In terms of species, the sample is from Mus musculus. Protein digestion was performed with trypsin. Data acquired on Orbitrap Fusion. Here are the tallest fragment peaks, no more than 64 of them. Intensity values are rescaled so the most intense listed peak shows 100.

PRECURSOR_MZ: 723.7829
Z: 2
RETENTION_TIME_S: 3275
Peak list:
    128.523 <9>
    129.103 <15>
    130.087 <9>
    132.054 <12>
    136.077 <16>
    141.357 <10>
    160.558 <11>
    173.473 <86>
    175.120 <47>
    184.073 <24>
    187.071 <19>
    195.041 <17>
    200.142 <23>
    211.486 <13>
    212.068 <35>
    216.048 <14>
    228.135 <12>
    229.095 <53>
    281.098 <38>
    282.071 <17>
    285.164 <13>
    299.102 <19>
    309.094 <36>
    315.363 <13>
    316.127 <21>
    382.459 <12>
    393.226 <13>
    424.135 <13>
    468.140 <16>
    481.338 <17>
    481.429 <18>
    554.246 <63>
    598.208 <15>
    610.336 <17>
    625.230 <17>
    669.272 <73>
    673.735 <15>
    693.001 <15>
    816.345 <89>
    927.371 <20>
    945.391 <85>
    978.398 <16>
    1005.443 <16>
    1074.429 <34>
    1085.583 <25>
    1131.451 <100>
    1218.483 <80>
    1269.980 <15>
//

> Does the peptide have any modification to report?
Yes, carboxymethylation on C9.

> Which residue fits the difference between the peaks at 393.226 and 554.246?
Gap 161.020: cysteine (C) with carboxymethylation, residue mass 161.015.

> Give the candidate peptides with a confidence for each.
NNSGEEFDC(+58.01)AFR
Certainty: 0.99

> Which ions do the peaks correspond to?
ion	m/z
y1	175.120
y3	393.226
y4	554.246
y5	669.272
y6	816.345
y7	945.391
y8	1074.429
y9	1131.451
y10	1218.483
b2	229.095
b3	316.127
y7-H2O	927.371
b2-NH3	212.068
b3-NH3	299.102
internal GE	187.071

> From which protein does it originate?
RNA cytosine C(5)-methyltransferase NSUN2 (Nsun2, Q1HFZ0), residues 590 to 601.